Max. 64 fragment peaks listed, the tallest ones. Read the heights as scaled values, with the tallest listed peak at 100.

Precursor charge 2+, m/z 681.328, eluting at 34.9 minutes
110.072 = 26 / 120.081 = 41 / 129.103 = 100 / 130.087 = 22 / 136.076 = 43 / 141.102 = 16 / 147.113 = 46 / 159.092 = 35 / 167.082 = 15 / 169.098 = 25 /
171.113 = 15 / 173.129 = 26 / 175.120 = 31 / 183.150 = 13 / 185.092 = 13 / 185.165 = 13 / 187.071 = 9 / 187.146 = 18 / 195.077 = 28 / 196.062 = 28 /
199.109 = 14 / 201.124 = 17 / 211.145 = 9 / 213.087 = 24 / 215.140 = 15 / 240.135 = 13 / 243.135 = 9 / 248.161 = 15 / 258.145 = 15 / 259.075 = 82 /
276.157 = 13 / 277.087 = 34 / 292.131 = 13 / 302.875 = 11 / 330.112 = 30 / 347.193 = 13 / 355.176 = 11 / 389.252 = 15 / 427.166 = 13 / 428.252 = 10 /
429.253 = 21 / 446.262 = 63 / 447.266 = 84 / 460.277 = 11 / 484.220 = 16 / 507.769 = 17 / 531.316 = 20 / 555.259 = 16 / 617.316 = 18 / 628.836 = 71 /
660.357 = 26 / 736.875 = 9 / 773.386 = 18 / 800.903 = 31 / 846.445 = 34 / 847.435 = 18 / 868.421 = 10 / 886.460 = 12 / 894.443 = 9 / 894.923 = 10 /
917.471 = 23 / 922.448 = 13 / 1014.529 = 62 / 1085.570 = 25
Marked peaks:
129.103 y1-H2O
130.087 y1-NH3
147.113 y1
159.092 Imm-W
213.087 b2-CH4SO
240.135 APA internal
258.145 y2-H2O
259.075 b2-H2O
276.157 y2
277.087 b2
330.112 b3-H2O
347.193 y3
355.176 PAW internal
427.166 b4-H2O
460.277 y4
484.220 PAWE internal
507.769 y9 2+
531.316 y5
555.259 PAWEA internal
660.357 y6
846.445 y7
917.471 y8
1014.529 y9
1085.570 y10
Top candidate: EM(ox)APAWEALAEK - secure
Formula: C60H92N14O20S | Theoretical neutral mass: 1360.6333 Da | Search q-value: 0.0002 | From protein: Protein disulfide-isomerase A2 (PDIA2, Q13087) | Organism: Homo sapiens | Neutral mass: 1360.641 Da

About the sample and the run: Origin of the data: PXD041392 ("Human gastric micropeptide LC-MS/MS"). The sample comes from Homo sapiens. Protein cleavage by trypsin. MS/MS acquired on Orbitrap Fusion Lumos.